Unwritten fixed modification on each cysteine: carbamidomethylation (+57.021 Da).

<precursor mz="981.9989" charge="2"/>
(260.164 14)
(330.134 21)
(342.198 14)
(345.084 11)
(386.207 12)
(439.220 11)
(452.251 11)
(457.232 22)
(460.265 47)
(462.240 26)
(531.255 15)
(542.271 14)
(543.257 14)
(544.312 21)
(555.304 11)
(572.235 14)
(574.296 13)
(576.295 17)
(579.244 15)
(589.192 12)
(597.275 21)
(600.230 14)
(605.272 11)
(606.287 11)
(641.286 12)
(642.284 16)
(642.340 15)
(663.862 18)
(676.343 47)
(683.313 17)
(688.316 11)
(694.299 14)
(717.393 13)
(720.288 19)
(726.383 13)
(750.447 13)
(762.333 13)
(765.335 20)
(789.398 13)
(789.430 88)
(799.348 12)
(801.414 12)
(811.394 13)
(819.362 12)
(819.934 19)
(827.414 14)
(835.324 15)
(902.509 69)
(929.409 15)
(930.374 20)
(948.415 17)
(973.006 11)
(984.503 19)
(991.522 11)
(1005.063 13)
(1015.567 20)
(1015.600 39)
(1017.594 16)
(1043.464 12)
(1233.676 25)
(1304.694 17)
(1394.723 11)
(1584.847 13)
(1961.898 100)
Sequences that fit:
1) EVLDDSASMLLLTDVWR (0.99)
Precursor error: +3.3 ppm; Intensity explained: 38%; Backbone bonds with an ion: 9 of 16; Neutral mass: 1961.983 Da; Peptide ends: one end was not made by the enzyme; Stretches of unproven order: E1-L3, D5-S6, S8-M9, T13-D14, V15-R17
Peak assignments: 460.265: y3 | 676.343: y5 | 789.430: y6 | 902.509: y7 | 1015.600: y8 | 1233.676: y10 | 1304.694: y11 | 811.394: y14^2+ | 342.198: b3 | 457.232: b4 | 948.415: b9 | 439.220: b4-H2O | 641.286: b6-H2O | 799.348: b8-H2O | 930.374: b9-H2O | 1043.464: b10-H2O | 973.006: prec-H2O^2+

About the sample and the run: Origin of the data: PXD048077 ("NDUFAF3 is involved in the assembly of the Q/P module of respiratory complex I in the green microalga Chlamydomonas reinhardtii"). The biological source of the sample is Chlamydomonas reinhardtii. The study asks how mitochondrial complex I, including the ferredoxin bridge and carbonic anhydrase domain, is assembled in Chlamydomonas reinhardtii, focusing on the assembly factor NDUFAF3. Mitochondria from a strain with C-terminally 3xFLAG-tagged NDUFAF3 were used for anti-FLAG immunoprecipitations, compared with wild-type mitochondria. Protein G immunoprecipitations with or without TYKY antibodies were also run, and interacting proteins were identified by mass spectrometry. Peptides were generated by digestion with trypsin. MS instrument: Q Exactive.